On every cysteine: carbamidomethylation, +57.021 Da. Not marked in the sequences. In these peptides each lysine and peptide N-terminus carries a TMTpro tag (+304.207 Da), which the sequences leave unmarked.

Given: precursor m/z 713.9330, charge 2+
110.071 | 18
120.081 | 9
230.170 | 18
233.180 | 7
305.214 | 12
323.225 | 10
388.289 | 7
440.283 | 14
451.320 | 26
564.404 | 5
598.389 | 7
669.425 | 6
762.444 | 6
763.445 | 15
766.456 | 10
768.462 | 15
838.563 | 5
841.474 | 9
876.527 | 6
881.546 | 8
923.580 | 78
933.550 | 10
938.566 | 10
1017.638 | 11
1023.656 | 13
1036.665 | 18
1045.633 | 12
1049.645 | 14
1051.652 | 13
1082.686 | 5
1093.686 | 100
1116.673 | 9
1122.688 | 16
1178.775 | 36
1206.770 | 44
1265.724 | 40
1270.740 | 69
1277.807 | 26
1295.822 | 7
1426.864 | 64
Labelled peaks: b3 = 923.580, b4 = 1036.665, b5 = 1093.686, b6 = 1206.770, b7 = 1277.807, a6 = 1178.775, precursor = 1426.864, cleaved tag = 305.214
Proposed sequence: KADIGIAM
Conf.: highly likely
PTMs: only the fixed ones
Formula: C51[13C]14H113N11[15N]4O17S
Termini: one end was not made by the enzyme
Order not fixed by the main ion series: K1-D3

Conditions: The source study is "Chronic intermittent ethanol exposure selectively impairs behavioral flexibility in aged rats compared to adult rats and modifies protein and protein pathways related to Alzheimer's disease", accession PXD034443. The sample was sourced from Rattus norvegicus. Experimental condition: material: hippocampus; time: young adult (8 weeks old at start); tmt mix: ethanol gavage and water gavage rats; fraction: 8. The protease used was trypsin. The instrument in this experiment was Q Exactive HF.